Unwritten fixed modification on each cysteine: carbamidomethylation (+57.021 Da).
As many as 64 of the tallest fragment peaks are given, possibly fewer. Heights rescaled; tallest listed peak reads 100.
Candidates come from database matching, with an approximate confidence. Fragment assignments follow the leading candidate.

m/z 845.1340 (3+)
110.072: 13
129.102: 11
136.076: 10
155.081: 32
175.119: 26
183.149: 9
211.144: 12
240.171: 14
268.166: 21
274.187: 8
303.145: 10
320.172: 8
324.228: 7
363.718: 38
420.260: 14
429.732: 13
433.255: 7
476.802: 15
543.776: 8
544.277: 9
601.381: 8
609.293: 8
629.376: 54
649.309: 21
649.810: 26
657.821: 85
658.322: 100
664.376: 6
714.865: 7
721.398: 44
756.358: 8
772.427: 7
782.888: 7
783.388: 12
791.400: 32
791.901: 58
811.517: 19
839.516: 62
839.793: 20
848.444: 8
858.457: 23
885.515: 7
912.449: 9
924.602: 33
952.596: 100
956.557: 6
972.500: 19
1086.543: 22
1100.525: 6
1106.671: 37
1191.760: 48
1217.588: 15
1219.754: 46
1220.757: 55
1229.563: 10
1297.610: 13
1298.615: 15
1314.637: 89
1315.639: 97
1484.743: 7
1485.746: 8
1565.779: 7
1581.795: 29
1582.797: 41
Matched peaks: 175.119 y_1 +R; 274.187 y_2 +V; 664.376 y_5 +NYI; 721.398 y_6 +G; 858.457 y_7 +H; 429.732 y_7++; 972.500 y_8 +N; 1086.543 y_9 +N; 543.776 y_9++; 1217.588 y_10 +M; 609.293 y_10++; 1314.637 y_11 +P; 657.821 y_11++; 1484.743 y_13 +GL; 1581.795 y_14 +P; 791.400 y_14++; 320.172 b_2 +YR; 433.255 b_3 +I; 629.376 b_5 +PV; 363.718 b_6++ +P; 839.516 b_7 +I; 420.260 b_7++; 952.596 b_8 +L; 476.802 b_8++; 1106.671 b_10 +PG; 1219.754 b_11 +L; 1297.610 y_11-NH3; 649.309 y_11-NH3++; 782.888 y_14-NH3++; 303.145 b_2-NH3; 601.381 b_11-H2O++; 811.517 a_7; 924.602 a_8; 1191.760 a_11; 155.081 internal PG; 183.149 internal IP-CO; 211.144 internal IP; 268.166 internal LPG; 324.228 internal PIL; 110.072 H immonium; 136.076 Y immonium; 544.277 y_9++ M+1; 649.810 y_11-NH3++ M+1; 658.322 y_11++ M+1; 783.388 y_14-NH3++ M+1; 791.901 y_14++ M+1; 1220.757 b_11 M+1; 1298.615 y_11-NH3 M+1; 1315.639 y_11 M+1; 1485.746 y_13 M+1; 1582.797 y_14 M+1
Call: YRIPVPILPGLPMNNHGNYIVR (very high, 99%)
Chemical formula: C117H185N33O28S; Precursor error: +0.6 ppm; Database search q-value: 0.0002; From protein: Electron transfer flavoprotein-ubiquinone oxidoreductase, mitochondrial (ETFDH, Q16134); Residues: 154-175; Measured neutral mass: 2532.380 Da; Residues whose order the peaks leave open: Y1-R2, P4-V5, N18-I20

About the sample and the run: Source organism: Homo sapiens. Proteolytic enzyme: trypsin. Fragmentation was carried out by HCD, with Q Exactive as the instrument.